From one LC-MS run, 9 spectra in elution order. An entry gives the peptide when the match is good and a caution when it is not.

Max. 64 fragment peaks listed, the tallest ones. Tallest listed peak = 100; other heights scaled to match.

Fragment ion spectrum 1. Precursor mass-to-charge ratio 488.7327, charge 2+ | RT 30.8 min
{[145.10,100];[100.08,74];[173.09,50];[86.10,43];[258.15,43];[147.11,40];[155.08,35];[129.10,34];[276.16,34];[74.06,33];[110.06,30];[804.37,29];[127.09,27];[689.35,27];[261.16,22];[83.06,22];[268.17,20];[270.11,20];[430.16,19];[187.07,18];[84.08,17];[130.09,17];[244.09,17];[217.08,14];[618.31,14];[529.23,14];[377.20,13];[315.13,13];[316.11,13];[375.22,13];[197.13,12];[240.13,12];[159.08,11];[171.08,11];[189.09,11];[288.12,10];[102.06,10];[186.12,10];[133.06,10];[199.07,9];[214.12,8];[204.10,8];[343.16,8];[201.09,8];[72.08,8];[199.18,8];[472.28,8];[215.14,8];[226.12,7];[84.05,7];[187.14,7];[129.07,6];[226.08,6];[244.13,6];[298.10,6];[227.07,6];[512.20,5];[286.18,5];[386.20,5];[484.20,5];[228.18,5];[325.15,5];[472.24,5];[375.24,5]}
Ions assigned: y1 147.11, y2 276.16, y3 375.22, y5 618.31, y6 689.35, y7 804.37, b2 173.09, b3 288.12, y1-18 129.10, y1-17 130.09, y2-18 258.15, y4-17 472.24, b2-18 155.08, b3-18 270.11, a2 145.10, DAE-18 internal 298.10, AEN internal 315.13, DAE internal 316.11, ENV-18 internal 325.15, ENV internal 343.16, DAEN internal 430.16, V immonium 72.08, T immonium 74.06, E-18 immonium 84.05, K-17 immonium 84.08, E immonium 102.06
Proposed peptides:
1) ATDAENVEK (confidence 0.95)
Chemical formula: C39H65N11O18 | Intensity explained: 54% | Cleavages seen: 6 of 8

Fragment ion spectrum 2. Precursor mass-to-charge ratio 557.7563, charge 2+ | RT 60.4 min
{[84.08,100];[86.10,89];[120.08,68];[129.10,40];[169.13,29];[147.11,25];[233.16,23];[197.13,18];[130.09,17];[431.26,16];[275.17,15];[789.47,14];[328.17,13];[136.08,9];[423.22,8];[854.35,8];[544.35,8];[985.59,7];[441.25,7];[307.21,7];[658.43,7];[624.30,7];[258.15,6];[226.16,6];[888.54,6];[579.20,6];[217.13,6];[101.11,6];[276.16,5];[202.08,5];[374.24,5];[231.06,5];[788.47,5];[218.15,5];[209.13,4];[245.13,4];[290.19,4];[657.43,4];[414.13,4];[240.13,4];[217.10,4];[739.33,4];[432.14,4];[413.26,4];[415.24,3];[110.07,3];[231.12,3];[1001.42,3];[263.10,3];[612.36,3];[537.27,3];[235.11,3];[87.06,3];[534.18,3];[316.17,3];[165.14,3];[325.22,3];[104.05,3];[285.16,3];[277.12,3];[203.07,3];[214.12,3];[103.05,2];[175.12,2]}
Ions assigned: y1 147.11, y2 276.16, y3 423.22, y6 739.33, y7 854.35, y8 1001.42, y1-18 129.10, y1-17 130.09, y2-18 258.15, a2 233.16, DNSD internal 432.14, K-17 immonium 84.08, L/I immonium 86.10, N immonium 87.06, K immonium 101.11, F immonium 120.08
Proposed peptides:
1) LFDNSDFEK (confidence 0.90)
Chemical formula: C50H71N11O18 | Intensity explained: 59% | Cleavages seen: 6 of 8
Likely co-fragmented peptide: KPVMLIGVGAK, 2+, precursor 556.85. Ions: y2 218.15, b2 226.16, y3 275.17, b3 325.22, y4 374.24, y5 431.26, y6 544.35, y7 657.43, y8 788.47

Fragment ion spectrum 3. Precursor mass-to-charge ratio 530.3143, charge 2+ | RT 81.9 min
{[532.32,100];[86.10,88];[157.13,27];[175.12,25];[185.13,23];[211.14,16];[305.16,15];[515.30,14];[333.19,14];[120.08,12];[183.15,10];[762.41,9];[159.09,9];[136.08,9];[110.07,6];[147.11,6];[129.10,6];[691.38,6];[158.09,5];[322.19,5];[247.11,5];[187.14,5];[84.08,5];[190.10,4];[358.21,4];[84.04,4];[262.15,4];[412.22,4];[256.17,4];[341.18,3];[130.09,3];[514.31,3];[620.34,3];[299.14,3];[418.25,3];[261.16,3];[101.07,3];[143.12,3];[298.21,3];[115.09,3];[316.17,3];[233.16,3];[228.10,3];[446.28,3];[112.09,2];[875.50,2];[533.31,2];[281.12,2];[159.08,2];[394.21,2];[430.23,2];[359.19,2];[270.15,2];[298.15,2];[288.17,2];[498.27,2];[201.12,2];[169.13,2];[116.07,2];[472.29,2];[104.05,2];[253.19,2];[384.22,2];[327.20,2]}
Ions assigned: y1 147.11, y2 261.16, y6 691.38, y7 762.41, y8 875.50, b2 185.13, b3 298.21, y1-18 129.10, y1-17 130.09, a2 157.13, AIA internal 256.17, K-17 immonium 84.08, L/I immonium 86.10, M immonium 104.05
Proposed peptides:
1) LAIAVSLMNK (confidence 0.30)
2) something else (confidence 0.70)

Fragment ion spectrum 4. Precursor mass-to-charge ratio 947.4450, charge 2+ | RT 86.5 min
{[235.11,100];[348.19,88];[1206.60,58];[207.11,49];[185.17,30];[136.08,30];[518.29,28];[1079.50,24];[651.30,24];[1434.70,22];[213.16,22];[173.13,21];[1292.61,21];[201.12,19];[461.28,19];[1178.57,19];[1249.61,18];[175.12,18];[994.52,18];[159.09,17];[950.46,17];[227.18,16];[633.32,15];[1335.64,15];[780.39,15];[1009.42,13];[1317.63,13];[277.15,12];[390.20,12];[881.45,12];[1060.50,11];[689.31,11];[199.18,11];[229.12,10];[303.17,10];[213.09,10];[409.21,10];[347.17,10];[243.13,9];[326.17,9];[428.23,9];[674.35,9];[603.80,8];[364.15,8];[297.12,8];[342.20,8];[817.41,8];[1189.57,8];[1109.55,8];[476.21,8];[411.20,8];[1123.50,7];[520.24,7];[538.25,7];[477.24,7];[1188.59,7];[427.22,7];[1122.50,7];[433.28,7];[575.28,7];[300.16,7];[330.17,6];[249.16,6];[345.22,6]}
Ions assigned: no assignments
Proposed peptides: none found
A peptide near this m/z would explain some peaks: AYLLVEPDLTFDKNEK, 2+, precursor 948.00. Ions: b2 235.11, b3 348.19, y3 390.20, b4 461.28, y4 518.29, y5 633.32, y6 780.39, y8 994.52, y9 1109.55, y10 1206.60, y11 1335.64, y12 1434.70

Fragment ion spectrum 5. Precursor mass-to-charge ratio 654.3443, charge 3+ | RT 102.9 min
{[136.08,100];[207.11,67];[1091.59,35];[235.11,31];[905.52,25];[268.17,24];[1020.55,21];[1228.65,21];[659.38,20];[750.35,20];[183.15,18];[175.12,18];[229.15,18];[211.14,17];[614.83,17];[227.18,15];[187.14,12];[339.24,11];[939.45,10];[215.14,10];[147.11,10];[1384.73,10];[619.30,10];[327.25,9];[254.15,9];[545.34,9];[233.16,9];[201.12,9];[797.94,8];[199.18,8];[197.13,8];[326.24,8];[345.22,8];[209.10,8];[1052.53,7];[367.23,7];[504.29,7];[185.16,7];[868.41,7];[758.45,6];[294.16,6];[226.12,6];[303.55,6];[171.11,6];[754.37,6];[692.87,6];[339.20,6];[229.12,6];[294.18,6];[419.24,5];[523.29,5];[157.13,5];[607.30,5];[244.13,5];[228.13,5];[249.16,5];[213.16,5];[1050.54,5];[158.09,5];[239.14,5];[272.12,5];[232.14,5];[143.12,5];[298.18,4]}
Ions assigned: no assignments
Proposed peptides: none found

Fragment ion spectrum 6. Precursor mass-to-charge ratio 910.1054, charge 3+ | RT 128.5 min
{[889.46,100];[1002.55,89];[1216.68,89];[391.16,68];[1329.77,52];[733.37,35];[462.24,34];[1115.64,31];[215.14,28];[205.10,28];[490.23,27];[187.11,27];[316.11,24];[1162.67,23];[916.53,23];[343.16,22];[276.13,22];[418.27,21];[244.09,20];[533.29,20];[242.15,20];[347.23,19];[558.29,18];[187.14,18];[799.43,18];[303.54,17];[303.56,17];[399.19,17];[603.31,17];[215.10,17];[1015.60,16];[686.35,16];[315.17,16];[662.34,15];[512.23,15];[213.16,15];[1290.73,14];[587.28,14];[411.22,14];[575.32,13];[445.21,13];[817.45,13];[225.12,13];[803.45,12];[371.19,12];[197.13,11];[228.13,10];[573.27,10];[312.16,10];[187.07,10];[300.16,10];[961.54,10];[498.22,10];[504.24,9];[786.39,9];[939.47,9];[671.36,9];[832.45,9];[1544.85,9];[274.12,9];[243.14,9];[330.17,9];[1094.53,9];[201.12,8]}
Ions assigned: no assignments
Proposed peptides: not identified
A peptide near this m/z would explain some peaks: FGADVITILGVAEDASIK, 2+, precursor 910.00. Ions: b2 205.10, b3 276.13, y3 347.23, b4 391.16, y4 418.27, b5 490.23, y5 533.29, b6 603.31, y6 662.34, y7 733.37, b8 817.45, y9 889.46, y10 1002.55, y11 1115.64, y12 1216.68, y13 1329.77

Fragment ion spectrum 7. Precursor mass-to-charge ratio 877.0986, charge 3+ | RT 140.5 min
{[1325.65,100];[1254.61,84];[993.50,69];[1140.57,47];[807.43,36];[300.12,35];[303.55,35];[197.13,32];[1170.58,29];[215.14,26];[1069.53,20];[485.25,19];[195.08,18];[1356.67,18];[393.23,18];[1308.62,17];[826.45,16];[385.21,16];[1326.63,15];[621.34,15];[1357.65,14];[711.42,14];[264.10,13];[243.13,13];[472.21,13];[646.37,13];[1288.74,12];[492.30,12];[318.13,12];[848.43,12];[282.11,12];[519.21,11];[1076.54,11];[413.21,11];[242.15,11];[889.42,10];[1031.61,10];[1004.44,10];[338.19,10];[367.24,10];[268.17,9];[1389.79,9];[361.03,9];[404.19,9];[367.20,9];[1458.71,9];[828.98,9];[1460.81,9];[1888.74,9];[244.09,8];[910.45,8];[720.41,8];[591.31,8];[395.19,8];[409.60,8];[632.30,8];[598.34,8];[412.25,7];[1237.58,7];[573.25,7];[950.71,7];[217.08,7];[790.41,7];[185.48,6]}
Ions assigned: no assignments
Proposed peptides: unidentified

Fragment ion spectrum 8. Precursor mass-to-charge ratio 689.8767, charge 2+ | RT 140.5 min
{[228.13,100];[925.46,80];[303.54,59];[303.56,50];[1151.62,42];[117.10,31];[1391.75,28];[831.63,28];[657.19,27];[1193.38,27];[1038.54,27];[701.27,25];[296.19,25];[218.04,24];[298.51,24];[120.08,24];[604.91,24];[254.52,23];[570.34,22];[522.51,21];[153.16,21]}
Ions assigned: no assignments
Proposed peptides: unassigned

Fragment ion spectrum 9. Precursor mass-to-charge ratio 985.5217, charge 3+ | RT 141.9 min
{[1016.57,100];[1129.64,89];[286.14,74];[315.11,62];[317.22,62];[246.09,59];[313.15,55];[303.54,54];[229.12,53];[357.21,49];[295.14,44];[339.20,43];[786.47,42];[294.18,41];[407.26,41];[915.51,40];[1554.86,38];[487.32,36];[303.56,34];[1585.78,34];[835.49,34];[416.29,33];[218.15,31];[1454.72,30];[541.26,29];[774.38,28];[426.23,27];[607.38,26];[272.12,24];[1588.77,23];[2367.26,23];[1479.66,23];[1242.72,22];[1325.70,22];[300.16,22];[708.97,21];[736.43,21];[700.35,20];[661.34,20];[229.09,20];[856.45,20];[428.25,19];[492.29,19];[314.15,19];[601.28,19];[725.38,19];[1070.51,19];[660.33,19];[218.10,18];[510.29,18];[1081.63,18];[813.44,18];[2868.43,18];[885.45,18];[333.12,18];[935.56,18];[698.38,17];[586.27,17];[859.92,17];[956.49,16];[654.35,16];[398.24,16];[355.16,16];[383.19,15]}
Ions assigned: no assignments
Proposed peptides: unassigned

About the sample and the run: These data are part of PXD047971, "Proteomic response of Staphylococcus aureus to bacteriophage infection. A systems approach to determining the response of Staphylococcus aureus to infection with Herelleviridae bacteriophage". Sample source (organism): Staphylococcus aureus. The study asks how a phage-resistant clinical Staphylococcus aureus strain of sequence type 239 responds to infection with a Herelleviridae phage. Exponential cultures were either infected with phage vB_SauM-515A1 at MOI 10 or left uninfected for 30 min, in three biological replicates, and analysed by proteomics alongside transcriptomics. Recorded for this sample: strain: SA191REV (sequence type 239); material: cells; medium: LB. Protease used: trypsin. Instrument used: Q Exactive HF.